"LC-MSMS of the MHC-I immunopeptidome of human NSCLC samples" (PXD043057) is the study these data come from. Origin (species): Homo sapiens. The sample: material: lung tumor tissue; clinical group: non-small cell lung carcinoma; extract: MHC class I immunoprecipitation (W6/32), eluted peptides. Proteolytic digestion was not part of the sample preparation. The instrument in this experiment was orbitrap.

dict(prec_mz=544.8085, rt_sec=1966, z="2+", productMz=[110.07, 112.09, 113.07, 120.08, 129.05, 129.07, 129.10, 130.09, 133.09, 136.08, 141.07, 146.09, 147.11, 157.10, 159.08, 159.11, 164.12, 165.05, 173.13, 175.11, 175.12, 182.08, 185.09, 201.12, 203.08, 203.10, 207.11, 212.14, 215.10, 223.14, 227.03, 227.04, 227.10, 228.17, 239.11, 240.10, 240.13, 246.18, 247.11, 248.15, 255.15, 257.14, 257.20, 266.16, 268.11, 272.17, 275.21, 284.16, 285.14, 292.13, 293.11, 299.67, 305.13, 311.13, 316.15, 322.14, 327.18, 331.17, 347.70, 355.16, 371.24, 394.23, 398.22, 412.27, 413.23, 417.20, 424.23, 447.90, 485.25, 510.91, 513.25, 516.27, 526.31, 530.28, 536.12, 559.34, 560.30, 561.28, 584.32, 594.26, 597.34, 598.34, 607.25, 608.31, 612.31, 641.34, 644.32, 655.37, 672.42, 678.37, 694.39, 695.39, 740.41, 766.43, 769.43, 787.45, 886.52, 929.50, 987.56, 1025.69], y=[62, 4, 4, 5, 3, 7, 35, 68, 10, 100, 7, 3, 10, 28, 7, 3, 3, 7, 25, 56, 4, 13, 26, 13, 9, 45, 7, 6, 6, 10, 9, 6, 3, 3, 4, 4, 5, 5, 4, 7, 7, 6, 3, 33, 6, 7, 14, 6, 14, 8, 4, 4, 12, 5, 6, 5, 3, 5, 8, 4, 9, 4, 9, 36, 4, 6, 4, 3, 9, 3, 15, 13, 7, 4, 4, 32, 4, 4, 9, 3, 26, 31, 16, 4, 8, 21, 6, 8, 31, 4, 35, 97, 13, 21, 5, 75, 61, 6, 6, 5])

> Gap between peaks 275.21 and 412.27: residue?
The gap equals 137.06 and corresponds to histidine (H), which has a residue mass of 137.06.

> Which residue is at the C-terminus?
K = lysine.

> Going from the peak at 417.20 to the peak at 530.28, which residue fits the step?
The difference is 113.08, which corresponds to leucine or isoleucine (L/I), residue mass 113.08.

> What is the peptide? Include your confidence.
1. TTVDIFHKK (confidence 99%)

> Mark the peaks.
787.45 y6
130.09 y1-NH3
110.07 imm H
886.52 y7
175.11 a2
203.10 b2
412.27 y3
129.10 y1-H2O
559.34 y4
672.42 y5
185.09 b2-H2O
513.25 DIFH internal
275.21 y2
147.11 y1
398.22 IFH internal
526.31 IFHK internal
316.15 TVD internal
284.16 b3-H2O
987.56 y8
417.20 b4
769.43 y6-H2O
120.08 imm F
394.23 y6^2+
530.28 b5
413.23 FHK internal
257.20 y2-H2O
Probable co-eluting peptide: GTYAPPEVPR, 2+, precursor 543.78. Ions: b2 159.08, y1 175.12, y2 272.17, b3 322.14, y3 371.24, y5 597.34, y6 694.39